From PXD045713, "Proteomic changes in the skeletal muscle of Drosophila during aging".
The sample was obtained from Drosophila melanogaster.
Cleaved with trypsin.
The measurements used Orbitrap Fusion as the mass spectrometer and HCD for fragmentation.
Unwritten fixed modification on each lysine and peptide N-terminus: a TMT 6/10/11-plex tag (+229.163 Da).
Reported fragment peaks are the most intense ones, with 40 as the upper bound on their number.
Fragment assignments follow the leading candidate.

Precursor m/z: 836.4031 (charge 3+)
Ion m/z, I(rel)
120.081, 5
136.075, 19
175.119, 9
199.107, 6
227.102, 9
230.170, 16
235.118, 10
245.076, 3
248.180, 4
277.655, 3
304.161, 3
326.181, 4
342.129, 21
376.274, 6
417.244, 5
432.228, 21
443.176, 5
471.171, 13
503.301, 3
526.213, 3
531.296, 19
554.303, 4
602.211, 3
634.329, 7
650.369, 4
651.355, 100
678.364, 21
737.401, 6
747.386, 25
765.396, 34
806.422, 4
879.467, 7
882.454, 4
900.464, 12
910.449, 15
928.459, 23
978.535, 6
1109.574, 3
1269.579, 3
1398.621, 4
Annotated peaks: 175.119 [y_1], 304.161 [y_2], 417.244 [y_3], 554.303 [y_4], 277.655 [y_4²⁺], 651.355 [y_5], 326.181 [y_5²⁺], 879.467 [y_7], 978.535 [y_8], 1109.574 [y_9], 432.228 [b_2], 531.296 [b_3], 678.364 [b_4], 765.396 [b_5], 928.459 [b_6], 1269.579 [b_9], 1398.621 [b_10], 634.329 [y_5-NH3], 747.386 [b_5-H2O], 910.449 [b_6-H2O], 503.301 [a_3], 650.369 [a_4], 737.401 [a_5], 900.464 [a_6], 199.107 [internal PE-CO], 227.102 [internal PE], 235.118 [internal PH], 245.076 [internal ED], 342.129 [internal PED], 471.171 [internal PEDE], 602.211 [internal PEDEM], 120.081 [immonium F], 136.075 [immonium Y], 230.170 [intact tag]
Rank 1: SDVFSYPEDEMVLDPHLER [very strong]
Modifications: only the fixed ones; Chemical formula: C108[13C]4H168N25[15N]O37S; Precursor mass error: -0.6 ppm; Protein's organism: Drosophila melanogaster; Observed mass: 2506.187 Da